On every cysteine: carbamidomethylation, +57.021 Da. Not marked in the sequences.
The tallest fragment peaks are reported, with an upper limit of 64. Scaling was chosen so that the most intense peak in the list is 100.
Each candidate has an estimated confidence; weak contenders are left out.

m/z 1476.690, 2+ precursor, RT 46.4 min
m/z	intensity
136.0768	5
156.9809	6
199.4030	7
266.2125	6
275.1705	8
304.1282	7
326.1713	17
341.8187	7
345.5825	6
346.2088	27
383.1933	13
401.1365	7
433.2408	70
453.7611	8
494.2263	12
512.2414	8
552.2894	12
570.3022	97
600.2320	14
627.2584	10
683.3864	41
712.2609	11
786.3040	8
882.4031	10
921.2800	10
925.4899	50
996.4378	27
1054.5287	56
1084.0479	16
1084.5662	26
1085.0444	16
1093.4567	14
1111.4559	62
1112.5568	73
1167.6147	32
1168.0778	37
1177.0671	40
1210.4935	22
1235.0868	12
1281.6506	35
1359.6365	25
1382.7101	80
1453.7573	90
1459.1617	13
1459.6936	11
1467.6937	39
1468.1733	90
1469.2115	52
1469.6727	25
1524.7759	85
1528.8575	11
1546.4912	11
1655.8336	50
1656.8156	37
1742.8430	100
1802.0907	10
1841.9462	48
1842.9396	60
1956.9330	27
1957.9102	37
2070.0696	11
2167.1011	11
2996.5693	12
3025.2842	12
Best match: FSSYDEGPLDVSMAATNLENQLHSAQK (almost certain)
Explained intensity: 78% | Bond coverage: 21 of 26 | From protein: Coiled-coil domain-containing protein 92 (CCDC92, Q53HC0) | Neutral mass: 2951.365 Da | Order not shown by the fragments: F1-S2, S3-D5, N20-Q21, Q26-K27
Assignments: 136.0768 = imm(Y); 275.1705 = y2; 304.1282 = b3-H2O; 326.1713 = int. PLD; 346.2088 = y3; 383.1933 = int. GPLD; 433.2408 = y4; 552.2894 = y5-H2O; 570.3022 = y5; 600.2320 = b5; 683.3864 = y6; 786.3040 = b7; 925.4899 = y8; 996.4378 = b9; 1054.5287 = y9; 1084.0479 = y20++; 1093.4567 = b10-H2O; 1111.4559 = b10; 1112.5568 = y21++; 1167.6147 = y10; 1168.0778 = y22-H2O++; 1177.0671 = y22++; 1281.6506 = y11; 1359.6365 = y25++; 1382.7101 = y12; 1453.7573 = y13; 1467.6937 = precursor-H2O++; 1468.1733 = precursor-NH3++; 1524.7759 = y14; 1655.8336 = y15; 1742.8430 = y16; 1841.9462 = y17; 1842.9396 = y17 iso1; 1956.9330 = y18; 2070.0696 = y19; 2167.1011 = y20

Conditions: The sample material stems from Homo sapiens. Precursor fragmentation: HCD.